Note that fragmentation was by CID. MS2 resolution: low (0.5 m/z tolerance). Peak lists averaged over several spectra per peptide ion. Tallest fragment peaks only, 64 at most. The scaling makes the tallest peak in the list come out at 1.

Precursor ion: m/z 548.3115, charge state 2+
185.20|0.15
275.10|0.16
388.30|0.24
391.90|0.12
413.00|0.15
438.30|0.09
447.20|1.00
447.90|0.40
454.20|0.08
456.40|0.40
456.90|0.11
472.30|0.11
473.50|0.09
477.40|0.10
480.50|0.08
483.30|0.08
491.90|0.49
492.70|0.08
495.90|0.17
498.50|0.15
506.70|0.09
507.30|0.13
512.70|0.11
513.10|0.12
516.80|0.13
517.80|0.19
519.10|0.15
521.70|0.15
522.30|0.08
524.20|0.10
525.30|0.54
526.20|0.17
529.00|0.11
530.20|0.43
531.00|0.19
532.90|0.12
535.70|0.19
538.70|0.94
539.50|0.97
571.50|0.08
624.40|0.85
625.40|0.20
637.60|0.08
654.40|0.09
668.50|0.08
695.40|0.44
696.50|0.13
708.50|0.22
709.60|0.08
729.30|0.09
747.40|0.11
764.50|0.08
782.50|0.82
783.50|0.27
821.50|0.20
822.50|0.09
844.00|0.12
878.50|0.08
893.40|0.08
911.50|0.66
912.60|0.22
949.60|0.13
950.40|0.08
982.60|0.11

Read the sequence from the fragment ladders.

Precursor at m/z 548.3115 and 2+, hence neutral mass 1094.608 Da.

y ladder, starting at 19.018 for water plus a proton, read from the C-terminus:
y? 275.10: +256.08 = a gap consistent with K/Q + K/Q
y? 388.30: +113.20 = L/I
y? 525.30: +137.00 = H
y? 624.40: +99.10 = V
y? 695.40: +71.00 = A
y? 782.50: +87.10 = S
y? 911.50: +129.00 = E
y? 982.60: +71.10 = A
From the last y ion to the intact peptide (MH+): 113.02 = L/I

Starting from a proton (1.007), the b series reads from the N-terminus:
b2 185.20: +184.19 = a gap that fits A + L/I, or P + S (order open)
b? 472.30: +287.10 = a gap that fits M + R, or T + W (order open)
b? 708.50: +236.20 = a gap that fits H + V (order open)
b? 821.50: +113.00 = L/I
b? 878.50: +57.00 = G
b? 949.60: +71.10 = A
Difference between MH+ less water and the last b ion: 128.01 = K/Q

Answer: the peptide is LAESAVHLGAK, with calculated mass 1094.608 Da. Note that the steps do not separate L from I or K from Q.

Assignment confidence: secure, 99%
Peak labels: 275.10 is y3, 388.30 is y4, 525.30 is y5, 624.40 is y6, 695.40 is y7, 782.50 is y8, 391.90 is y8++, 911.50 is y9, 456.40 is y9++, 982.60 is y10, 491.90 is y10++, 185.20 is b2, 472.30 is b5, 708.50 is b7, 821.50 is b8, 878.50 is b9, 949.60 is b10, 764.50 is y8-H2O, 454.20 is b5-H2O, 539.50 is precursor-H2O++, 526.20 is y5 iso1, 625.40 is y6 iso1, 696.50 is y7 iso1, 709.60 is b7 iso1, 783.50 is y8 iso1, 822.50 is b8 iso1, 912.60 is y9 iso1, 950.40 is b10 iso1